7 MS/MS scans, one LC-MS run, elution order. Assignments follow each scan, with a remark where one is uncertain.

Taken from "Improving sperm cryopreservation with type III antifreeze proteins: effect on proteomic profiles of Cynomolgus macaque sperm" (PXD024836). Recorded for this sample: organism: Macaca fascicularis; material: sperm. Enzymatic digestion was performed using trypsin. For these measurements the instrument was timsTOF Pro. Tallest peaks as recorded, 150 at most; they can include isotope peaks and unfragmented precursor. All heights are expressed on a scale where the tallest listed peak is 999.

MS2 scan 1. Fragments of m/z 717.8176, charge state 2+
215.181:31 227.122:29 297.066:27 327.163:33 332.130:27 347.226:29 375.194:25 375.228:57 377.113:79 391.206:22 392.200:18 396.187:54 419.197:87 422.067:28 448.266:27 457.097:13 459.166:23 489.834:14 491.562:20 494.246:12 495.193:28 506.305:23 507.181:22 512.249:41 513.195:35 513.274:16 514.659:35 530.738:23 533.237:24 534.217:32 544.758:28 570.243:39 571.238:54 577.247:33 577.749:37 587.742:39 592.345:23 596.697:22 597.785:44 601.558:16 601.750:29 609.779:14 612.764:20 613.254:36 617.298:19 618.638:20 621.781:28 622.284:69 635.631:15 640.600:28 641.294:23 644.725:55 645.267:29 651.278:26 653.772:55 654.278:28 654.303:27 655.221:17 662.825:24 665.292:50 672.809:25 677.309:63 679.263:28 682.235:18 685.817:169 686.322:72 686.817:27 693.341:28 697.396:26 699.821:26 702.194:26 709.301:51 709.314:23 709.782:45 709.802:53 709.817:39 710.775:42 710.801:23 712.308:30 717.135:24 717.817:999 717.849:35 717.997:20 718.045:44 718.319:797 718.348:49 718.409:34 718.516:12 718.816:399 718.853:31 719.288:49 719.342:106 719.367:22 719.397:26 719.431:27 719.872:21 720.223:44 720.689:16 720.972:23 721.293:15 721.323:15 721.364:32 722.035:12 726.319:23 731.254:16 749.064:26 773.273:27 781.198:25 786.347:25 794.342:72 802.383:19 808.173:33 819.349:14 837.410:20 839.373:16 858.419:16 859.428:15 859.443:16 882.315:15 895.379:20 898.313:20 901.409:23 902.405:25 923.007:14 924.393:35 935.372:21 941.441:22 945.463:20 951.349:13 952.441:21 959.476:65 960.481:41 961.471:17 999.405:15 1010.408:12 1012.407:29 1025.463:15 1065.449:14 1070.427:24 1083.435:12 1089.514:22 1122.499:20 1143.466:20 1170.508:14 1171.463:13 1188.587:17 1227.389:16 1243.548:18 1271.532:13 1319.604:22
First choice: [-17.0265]-QGIHDM[+15.9949]LEHGGNK, probability 90%
Share of listed intensity explained: 28%
Ion assignments:
332.130  b_6-H2O++
375.194  y_4
391.206  a_4
419.197  b_4
512.249  y_5
534.217  b_5
577.247  y_10++
577.749  y_10++ isotope
587.742  b_11++
641.294  y_6
685.817  precursor-CH4SO++
686.322  precursor-CH4SO++ isotope
709.314  precursor-NH3++
709.817  precursor-NH3++ isotope
717.817  precursor++
794.342  b_7
837.410  y_8-CH4SO
901.409  y_8
902.405  y_8 isotope
952.441  y_9-CH4SO
999.405  y_9-NH3

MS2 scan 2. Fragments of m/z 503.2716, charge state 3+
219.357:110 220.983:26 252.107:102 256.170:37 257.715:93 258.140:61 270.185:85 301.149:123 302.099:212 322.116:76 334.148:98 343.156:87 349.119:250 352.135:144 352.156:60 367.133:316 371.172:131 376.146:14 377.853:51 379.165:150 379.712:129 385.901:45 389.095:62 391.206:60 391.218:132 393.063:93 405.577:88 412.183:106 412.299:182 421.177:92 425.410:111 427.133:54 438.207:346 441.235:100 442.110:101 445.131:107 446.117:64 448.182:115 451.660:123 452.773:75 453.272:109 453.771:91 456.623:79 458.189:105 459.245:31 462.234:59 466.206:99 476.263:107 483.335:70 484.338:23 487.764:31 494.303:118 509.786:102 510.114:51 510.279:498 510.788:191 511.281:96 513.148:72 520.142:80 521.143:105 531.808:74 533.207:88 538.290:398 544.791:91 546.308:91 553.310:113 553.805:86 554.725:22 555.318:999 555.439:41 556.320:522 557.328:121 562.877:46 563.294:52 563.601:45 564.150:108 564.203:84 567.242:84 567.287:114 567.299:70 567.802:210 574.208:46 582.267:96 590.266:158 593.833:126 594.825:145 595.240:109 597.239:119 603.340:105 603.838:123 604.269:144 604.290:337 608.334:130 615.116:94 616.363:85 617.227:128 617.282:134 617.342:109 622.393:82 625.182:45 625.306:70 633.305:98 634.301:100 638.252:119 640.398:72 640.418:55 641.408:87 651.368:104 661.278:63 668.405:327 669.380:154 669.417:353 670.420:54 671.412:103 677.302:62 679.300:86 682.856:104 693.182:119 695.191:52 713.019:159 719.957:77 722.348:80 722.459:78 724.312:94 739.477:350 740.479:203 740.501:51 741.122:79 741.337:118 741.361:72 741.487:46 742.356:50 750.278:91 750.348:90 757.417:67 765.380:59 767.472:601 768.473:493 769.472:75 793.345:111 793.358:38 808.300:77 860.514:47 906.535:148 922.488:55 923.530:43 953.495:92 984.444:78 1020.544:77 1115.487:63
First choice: RIGIDLVHDNVEK, probability 90%
Share of listed intensity explained: 34%
Ion assignments:
258.140  y_2-H2O
343.156  int NVE
352.156  int VHD
367.133  int HDN
371.172  y_6++
452.773  b_8++
510.279  b_9++
538.290  b_5-NH3
555.318  b_5
556.320  b_5 isotope
557.328  b_5 2nd isotope
567.299  b_10++
604.290  y_5
608.334  b_11-NH3++
651.368  b_6-NH3
668.405  b_6
724.312  y_6-NH3
739.477  a_7
740.479  a_7 isotope
741.361  y_6
767.472  b_7
768.473  b_7 isotope
769.472  b_7 2nd isotope
953.495  y_8

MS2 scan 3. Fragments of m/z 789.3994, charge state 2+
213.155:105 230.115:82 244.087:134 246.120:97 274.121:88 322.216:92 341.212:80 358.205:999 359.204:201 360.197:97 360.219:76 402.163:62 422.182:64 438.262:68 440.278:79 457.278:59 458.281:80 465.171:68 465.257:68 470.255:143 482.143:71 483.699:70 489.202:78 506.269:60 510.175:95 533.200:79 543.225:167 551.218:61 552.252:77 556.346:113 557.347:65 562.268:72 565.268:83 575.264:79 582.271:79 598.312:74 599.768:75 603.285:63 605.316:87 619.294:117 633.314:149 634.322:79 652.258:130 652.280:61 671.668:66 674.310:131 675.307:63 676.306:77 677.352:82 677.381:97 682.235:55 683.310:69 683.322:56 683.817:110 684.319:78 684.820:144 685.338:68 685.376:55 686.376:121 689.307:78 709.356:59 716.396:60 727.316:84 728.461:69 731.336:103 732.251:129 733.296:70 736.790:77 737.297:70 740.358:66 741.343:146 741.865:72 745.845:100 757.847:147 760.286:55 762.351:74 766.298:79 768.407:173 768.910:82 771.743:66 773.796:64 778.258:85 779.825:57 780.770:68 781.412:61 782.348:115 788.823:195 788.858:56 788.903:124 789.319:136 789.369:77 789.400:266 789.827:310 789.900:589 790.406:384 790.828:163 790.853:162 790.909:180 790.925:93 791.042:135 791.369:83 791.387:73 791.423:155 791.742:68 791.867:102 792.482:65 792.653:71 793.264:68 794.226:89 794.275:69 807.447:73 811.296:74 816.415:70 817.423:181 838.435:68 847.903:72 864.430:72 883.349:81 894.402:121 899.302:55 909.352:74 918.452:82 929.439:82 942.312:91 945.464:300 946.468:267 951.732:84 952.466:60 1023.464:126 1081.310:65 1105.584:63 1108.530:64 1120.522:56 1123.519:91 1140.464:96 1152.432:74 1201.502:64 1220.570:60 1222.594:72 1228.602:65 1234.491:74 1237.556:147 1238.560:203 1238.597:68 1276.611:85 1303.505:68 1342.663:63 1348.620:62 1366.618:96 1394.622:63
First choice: VLQEYEMEVVPNK, probability 90%
Share of listed intensity explained: 25%
Ion assignments:
213.155  b_2
341.212  b_3
358.205  y_3
359.204  y_3 isotope
457.278  y_4
470.255  b_4
556.346  y_5
557.347  y_5 isotope
605.316  a_5
619.294  y_10++
633.314  b_5
634.322  b_5 isotope
674.310  y_11-H2O++
683.310  y_11++
683.817  y_11++ isotope
684.319  y_11++ 2nd isotope
685.376  y_6
731.336  y_12-NH3++
762.351  b_6
816.415  y_7
945.464  y_8
946.468  y_8 isotope
1108.530  y_9
1220.570  b_10
1237.556  y_10
1238.560  y_10 isotope

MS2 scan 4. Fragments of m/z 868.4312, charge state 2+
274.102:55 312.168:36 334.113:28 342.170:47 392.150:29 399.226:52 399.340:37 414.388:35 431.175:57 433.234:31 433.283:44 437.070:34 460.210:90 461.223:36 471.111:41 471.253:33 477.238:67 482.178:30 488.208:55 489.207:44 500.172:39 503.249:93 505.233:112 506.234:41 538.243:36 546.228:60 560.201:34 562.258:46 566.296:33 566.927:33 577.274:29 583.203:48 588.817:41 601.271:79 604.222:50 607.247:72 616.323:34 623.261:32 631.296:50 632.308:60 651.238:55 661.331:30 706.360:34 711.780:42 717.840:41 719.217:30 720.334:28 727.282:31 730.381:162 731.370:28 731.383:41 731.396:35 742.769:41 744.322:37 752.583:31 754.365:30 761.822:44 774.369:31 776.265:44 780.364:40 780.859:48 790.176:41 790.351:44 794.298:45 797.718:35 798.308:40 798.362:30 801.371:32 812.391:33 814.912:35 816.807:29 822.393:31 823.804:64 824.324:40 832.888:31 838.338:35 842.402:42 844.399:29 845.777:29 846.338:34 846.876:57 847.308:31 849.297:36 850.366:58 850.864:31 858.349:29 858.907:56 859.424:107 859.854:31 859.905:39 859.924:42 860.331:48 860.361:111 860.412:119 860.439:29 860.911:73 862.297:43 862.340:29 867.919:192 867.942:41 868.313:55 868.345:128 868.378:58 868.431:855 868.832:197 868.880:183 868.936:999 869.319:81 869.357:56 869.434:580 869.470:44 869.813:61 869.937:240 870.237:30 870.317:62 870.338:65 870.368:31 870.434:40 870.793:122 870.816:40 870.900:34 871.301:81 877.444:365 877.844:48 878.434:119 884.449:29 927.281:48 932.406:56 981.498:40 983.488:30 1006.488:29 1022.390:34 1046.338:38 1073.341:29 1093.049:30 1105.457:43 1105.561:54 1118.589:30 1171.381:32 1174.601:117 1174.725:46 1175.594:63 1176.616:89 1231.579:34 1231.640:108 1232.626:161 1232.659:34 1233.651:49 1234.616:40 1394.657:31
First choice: LGGNYGPTVFVQQEAR, probability 90%
Share of listed intensity explained: 41%
Ion assignments:
342.170  b_4
488.208  b_5-NH3
503.249  y_4
505.233  b_5
506.234  b_5 isotope
562.258  b_6
616.323  y_11++
730.381  y_6
731.383  y_6 isotope
774.369  y_14-H2O++
842.402  b_9-NH3
859.424  b_9
860.412  y_7-NH3
868.431  precursor++
868.936  precursor++ isotope
869.434  precursor++ 2nd isotope
869.937  precursor++ 3rd isotope
877.444  y_7
1006.488  b_10
1105.561  b_11
1174.601  y_10
1175.594  y_10 isotope
1231.640  y_11
1233.651  b_12

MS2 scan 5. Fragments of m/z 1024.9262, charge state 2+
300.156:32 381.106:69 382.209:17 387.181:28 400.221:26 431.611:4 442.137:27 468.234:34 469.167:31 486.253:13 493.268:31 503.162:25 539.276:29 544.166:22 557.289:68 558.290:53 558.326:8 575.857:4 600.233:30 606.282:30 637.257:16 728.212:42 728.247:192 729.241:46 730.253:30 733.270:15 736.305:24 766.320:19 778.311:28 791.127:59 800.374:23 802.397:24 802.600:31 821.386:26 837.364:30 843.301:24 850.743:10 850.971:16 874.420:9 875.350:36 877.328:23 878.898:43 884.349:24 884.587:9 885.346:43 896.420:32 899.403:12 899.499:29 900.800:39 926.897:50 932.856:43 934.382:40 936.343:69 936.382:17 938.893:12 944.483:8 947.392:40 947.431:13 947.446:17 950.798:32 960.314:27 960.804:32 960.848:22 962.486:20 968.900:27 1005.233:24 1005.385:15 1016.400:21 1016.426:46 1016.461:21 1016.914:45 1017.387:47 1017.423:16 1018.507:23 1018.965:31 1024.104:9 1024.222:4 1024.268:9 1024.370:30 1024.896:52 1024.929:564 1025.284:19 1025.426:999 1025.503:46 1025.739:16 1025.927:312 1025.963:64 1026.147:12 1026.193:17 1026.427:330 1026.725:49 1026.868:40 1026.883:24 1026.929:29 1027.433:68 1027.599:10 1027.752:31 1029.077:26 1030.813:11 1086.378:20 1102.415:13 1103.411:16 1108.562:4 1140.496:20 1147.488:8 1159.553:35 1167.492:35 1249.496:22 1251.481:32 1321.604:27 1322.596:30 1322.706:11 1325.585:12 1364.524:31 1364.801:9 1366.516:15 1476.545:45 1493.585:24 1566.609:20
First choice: LADVSAQDFSMRPSYSDC[+57.0215], probability 99%
Share of listed intensity explained: 50%
Ion assignments:
300.156  b_3
381.106  y_3
468.234  b_5-H2O
486.253  b_5
539.276  b_6-H2O
544.166  y_4
557.289  b_6
728.247  y_6
800.374  b_8
875.350  y_15++
884.349  y_7
926.897  b_17-H2O++
932.856  y_16++
947.446  b_9
1016.426  precursor-NH3++
1016.461  b_10-H2O
1024.929  precursor++
1025.426  precursor++ isotope
1025.927  precursor++ 2nd isotope
1102.415  y_9
1103.411  y_9 isotope
1147.488  b_11-H2O
1249.496  y_10
1321.604  b_12
1322.596  b_12 isotope
1364.524  y_11

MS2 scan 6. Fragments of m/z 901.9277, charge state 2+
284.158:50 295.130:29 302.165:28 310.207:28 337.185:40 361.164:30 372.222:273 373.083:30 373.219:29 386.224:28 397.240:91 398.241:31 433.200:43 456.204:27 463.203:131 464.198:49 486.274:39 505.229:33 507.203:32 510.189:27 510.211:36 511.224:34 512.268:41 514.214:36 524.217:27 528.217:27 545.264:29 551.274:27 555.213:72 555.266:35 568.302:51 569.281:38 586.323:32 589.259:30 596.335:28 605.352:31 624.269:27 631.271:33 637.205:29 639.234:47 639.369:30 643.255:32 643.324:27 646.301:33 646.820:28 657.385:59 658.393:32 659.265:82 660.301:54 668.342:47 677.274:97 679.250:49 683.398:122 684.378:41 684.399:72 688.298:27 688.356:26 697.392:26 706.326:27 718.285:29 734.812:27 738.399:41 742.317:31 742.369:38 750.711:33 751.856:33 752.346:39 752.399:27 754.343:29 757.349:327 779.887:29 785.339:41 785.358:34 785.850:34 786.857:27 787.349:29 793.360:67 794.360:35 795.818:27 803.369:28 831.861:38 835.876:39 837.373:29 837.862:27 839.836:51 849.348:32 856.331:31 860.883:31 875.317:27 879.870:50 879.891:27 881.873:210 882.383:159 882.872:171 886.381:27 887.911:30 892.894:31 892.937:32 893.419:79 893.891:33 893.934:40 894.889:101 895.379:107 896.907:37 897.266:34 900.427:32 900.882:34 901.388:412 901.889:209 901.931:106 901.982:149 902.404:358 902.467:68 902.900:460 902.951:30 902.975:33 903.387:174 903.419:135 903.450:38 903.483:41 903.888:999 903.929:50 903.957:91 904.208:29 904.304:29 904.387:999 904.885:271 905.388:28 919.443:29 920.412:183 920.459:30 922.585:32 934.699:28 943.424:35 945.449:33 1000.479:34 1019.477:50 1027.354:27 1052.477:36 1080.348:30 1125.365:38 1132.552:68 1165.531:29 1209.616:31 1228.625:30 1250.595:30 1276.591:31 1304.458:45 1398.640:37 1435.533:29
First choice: SLTINGVADEDALAEER, probability 60% / other, probability 40%
Ion assignments:
284.158  b_3-H2O
302.165  b_3
397.240  b_4-H2O
398.241  b_4-H2O isotope
433.200  y_3
512.268  b_5-NH3
568.302  b_6-H2O
586.323  b_6
688.356  y_6
742.369  y_14-H2O++
793.360  y_15-NH3++
892.937  precursor-H2O++
893.419  precursor-NH3++
1000.479  b_10

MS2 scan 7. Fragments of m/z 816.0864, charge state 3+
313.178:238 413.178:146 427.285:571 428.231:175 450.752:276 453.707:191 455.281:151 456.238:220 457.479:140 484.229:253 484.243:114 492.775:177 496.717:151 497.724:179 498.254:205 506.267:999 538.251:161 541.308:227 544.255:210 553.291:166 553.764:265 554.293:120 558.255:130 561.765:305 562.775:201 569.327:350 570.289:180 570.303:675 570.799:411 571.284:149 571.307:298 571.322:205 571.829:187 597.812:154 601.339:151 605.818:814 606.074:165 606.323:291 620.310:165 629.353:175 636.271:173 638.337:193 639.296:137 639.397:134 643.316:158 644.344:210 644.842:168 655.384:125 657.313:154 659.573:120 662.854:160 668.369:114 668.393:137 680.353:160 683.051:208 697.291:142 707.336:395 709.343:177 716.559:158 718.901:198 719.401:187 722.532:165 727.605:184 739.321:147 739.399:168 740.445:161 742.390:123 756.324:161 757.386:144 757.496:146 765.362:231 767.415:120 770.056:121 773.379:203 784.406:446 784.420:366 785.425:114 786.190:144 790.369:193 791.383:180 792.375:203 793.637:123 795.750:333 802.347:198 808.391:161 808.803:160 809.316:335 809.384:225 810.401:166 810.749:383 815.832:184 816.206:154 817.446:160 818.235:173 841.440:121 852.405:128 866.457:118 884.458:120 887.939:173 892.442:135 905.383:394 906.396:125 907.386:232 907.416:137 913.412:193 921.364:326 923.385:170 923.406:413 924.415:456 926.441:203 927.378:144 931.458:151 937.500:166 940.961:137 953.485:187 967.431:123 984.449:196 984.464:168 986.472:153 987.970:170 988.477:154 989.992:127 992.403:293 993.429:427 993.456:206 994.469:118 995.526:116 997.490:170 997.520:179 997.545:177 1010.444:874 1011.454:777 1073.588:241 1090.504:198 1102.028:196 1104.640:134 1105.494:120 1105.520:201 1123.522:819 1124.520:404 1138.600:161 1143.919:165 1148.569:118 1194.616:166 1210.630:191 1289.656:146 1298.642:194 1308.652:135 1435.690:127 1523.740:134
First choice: ILDINSQVQQALLSDTSNPAYR, probability 99%
Share of listed intensity explained: 32%
Ion assignments:
427.285  a_4
453.707  y_8-NH3++
455.281  b_4
456.238  int LDIN
484.243  int QVQQ
496.717  y_9-H2O++
506.267  y_4
553.764  y_10-NH3++
569.327  b_5
620.310  y_5
638.337  b_6-H2O
707.336  y_6
709.343  y_13-H2O++
773.379  y_14-H2O++
784.420  b_7
785.425  b_7 isotope
790.369  y_7-H2O
808.391  y_7
810.401  precursor-NH3+++
866.457  b_8-NH3
923.406  y_8
924.415  y_8 isotope
987.970  y_18-NH3++
988.477  y_18-NH3++ isotope
993.429  y_9-NH3
1010.444  y_9
1011.454  y_9 isotope
1102.028  y_20-NH3++
1105.520  y_10-H2O
1123.522  y_10
1124.520  y_10 isotope
1210.630  b_11
1289.656  y_12-H2O
1435.690  y_13